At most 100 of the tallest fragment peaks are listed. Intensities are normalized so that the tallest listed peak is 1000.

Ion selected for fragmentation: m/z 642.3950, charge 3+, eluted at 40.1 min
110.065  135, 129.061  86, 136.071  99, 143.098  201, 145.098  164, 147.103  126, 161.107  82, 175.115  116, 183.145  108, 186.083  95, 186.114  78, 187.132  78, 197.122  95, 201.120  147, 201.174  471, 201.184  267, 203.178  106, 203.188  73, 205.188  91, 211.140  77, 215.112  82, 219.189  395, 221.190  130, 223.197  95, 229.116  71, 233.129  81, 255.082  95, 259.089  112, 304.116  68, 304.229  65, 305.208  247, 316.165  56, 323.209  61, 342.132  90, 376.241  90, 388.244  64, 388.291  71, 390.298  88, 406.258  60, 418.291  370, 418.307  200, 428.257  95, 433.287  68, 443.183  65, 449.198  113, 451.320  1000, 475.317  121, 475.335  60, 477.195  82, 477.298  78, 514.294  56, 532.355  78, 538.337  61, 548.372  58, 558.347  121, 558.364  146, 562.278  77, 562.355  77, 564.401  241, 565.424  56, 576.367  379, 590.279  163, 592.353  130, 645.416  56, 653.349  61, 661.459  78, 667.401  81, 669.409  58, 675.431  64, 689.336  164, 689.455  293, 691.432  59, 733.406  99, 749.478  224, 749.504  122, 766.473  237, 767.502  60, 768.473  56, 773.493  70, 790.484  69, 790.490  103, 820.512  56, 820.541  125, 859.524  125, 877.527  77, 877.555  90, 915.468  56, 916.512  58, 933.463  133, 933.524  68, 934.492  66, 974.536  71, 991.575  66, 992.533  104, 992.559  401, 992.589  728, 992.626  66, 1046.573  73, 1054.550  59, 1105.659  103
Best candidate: (+304.21)-LGTLTSDIAGQLK(+304.21)
Confidence: almost certain
Theoretical neutral mass: 1924.1455 Da; Explained intensity: 30%; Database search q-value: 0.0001; Order not fixed by the main ion series: G10-Q11
Marked peaks: 390.298 = a1, 418.291 = b1, 451.320 = y1, 475.317 = b2, 548.372 = a3, 558.347 = b3-H2O, 564.401 = y2, 576.367 = b3, 675.431 = y3-NH3, 689.455 = b4, 749.478 = y4, 790.490 = b5, 820.512 = y5, 859.524 = b6-H2O, 877.527 = b6, 974.536 = b7-H2O, 992.559 = b7, 1105.659 = b8

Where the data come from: The sample is from Arachis hypogaea. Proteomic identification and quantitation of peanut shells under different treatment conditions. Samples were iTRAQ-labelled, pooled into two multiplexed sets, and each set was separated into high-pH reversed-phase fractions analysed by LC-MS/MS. Conditions of this sample: run type: fraction series; material: shell; extract: high-pH reversed-phase peptide fraction; itraq channels: mixed treatment conditions. The peptides come from proteins digested with trypsin. For these measurements the instrument was TripleTOF 5600.